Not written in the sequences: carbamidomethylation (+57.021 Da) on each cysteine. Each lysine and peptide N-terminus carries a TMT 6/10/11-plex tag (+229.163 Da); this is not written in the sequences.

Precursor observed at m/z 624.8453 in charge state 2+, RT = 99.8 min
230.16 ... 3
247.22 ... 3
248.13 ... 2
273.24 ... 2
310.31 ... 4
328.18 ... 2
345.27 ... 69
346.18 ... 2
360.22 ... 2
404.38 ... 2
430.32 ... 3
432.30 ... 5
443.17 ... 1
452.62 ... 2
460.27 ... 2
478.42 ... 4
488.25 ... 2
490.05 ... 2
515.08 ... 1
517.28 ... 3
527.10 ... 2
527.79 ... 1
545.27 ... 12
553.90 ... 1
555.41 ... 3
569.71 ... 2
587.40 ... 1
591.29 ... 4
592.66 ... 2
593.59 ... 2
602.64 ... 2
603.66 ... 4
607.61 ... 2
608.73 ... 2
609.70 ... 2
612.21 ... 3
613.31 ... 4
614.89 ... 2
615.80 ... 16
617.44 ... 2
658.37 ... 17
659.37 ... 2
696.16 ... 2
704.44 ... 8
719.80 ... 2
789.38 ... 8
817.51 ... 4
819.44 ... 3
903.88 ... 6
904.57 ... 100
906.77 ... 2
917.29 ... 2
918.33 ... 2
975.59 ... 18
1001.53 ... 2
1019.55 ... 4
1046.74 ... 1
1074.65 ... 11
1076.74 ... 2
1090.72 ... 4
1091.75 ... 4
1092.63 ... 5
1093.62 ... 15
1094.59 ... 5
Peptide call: DSILMDAVR
Assignment confidence: 99%
Modifications: only the fixed ones; Formula: C50[13C]4H94N13[15N]O17S; Share of listed intensity explained: 68%; Bonds covered: 7 of 8; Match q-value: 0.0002; Protein: Translation initiation factor eIF2B subunit gamma (PAPYR_3727, A0ABQ8ULD3); Protein positions: 596-604; Protein's organism: Paratrimastix pyriformis; Measured neutral mass: 1247.676 Da; Order not fixed by the main ion series: D6-A7
Fragment ions:
328.18 → y3-NH3
345.27 → y3 or b1
432.30 → b2
460.27 → y4
517.28 → a3
545.27 → b3
591.29 → y5
615.80 → precursor-H2O²⁺
658.37 → b4
659.37 → b4 isotope
704.44 → y6
789.38 → b5
817.51 → y7
904.57 → y8
975.59 → b7
1074.65 → b8

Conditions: Taxon: Paratrimastix pyriformis. Sample details: material: cells; tmt channels: differential centrifugation subcellular fractions (LOPIT). Cleaved with trypsin. Fragment spectra were generated by CID and measured on Orbitrap Fusion. The fragment scans are low resolution (about ±0.5 m/z).